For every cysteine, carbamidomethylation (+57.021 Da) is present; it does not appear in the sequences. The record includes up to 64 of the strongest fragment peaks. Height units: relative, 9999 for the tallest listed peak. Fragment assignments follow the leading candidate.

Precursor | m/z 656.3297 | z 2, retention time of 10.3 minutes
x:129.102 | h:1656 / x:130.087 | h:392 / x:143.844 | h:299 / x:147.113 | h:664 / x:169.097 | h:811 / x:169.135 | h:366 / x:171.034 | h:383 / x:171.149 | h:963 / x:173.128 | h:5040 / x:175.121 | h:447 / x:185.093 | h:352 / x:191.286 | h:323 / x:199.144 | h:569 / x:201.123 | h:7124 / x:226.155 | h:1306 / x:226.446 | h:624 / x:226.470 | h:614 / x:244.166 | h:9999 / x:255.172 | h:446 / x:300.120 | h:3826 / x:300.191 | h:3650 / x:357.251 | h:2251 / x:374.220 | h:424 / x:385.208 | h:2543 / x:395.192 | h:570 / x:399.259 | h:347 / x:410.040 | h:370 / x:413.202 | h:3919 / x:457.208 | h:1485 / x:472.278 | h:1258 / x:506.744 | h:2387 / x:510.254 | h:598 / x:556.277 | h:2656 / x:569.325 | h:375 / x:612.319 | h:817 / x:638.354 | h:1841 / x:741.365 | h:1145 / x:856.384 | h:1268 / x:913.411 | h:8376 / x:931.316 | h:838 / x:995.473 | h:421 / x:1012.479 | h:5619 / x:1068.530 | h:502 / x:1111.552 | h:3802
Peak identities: y1 +R = 175.121; y3 +QA = 374.220; y5 +TH = 612.319; y6 +E = 741.365; y7 +D = 856.384; y8 +G = 913.411; y8++ = 457.208; y9 +V = 1012.479; y9++ = 506.744; y10 +V = 1111.552; y10++ = 556.277; b2 +TV = 201.123; b3 +V = 300.191; b4 +V = 399.259; a2 = 173.128; int. VV-CO = 171.149; int. VV = 199.144
Proposed peptide: TVVVGDETHQAR
Probability correct: 0.90
Could also be: none in contention
Molecular formula: C54H90N18O20
Bond coverage: 8 of 11
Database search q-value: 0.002
Measured neutral mass: 1310.645 Da

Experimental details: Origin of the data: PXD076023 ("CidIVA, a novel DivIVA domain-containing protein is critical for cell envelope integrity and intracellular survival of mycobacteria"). FLAG immunoprecipitation from cell lysates; reduction with TCEP, alkylation with iodoacetamide, trypsin digestion 16 h at 37 °C, C18 cleanup; LC-MS/MS on Orbitrap, Proteome Discoverer results. Experimental condition: organism: Mycobacterium smegmatis; material: cell lysate immunoprecipitate; treatment: anti-FLAG pull-down; time: 12 h growth. The digestion used trypsin. Precursors were fragmented using HCD; instrument: orbitrap.